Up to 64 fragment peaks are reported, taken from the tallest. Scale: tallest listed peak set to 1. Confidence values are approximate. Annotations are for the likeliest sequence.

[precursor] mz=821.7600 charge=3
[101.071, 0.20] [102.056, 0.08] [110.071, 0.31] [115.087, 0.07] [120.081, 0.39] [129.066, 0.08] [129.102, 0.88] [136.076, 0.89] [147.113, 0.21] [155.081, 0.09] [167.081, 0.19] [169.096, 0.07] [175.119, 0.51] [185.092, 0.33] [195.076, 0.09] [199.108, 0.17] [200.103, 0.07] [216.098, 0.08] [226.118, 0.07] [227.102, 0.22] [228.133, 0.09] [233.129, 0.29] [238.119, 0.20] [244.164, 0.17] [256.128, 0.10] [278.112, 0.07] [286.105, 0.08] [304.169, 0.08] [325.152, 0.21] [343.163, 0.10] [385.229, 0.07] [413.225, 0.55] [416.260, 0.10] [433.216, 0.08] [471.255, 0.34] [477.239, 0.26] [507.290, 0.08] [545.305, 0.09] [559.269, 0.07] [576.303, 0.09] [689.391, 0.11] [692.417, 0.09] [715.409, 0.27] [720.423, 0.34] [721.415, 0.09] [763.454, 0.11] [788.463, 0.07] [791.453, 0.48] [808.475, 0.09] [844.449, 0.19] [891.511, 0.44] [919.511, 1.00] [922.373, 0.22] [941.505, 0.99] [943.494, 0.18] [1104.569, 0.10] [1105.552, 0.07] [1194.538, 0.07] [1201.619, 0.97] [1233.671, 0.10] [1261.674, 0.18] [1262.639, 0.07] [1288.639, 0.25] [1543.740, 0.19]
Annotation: 101.071 imm Q | 102.056 imm E | 136.076 imm Y | 167.081 internal-PS-H2O | 175.119 y1 | 185.092 internal-PS | 199.108 internal-PE-CO | 200.103 internal-AQ | 226.118 internal-QP | 227.102 internal-PE | 238.119 internal-PSA-H2O | 256.128 internal-PSA | 304.169 b5(2+) | 343.163 internal-PSAS | 385.229 a3 | 413.225 b3 | 416.260 y3 | 471.255 y8(2+) | 507.290 internal-PPLAQ | 545.305 y4 | 715.409 y6 | 763.454 a7 | 791.453 b7 | 844.449 y7 | 891.511 a8 | 919.511 b8 | 941.505 y8 | 1104.569 y9 | 1201.619 y10 | 1233.671 a12 | 1261.674 b12 | 1288.639 y11
ID: RQQPPLAQPSASPYPEAVELQR selected as M+1 (90%)
Modified residues: none; Molecular formula: C108H172N32O34; Calculated mass: 2461.2714 Da; Bonds covered: 13 of 21; Taxon: Homo sapiens; Neutral mass: 2462.258 Da (M+1 peak); Order taken from the database: R1-Q3, L6-A7, P9-A11, A17-V18, L20-Q21

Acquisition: Species of origin: Homo sapiens. Experimental condition: strain: HUVEC (primary human umbilical vein endothelial cells); material: endothelial cells; treatment: interleukin 1-beta; extract: nuclear protein fraction; method: label-free DDA, Q Exactive. The enzyme used for digestion was trypsin. The method of fragmentation was HCD.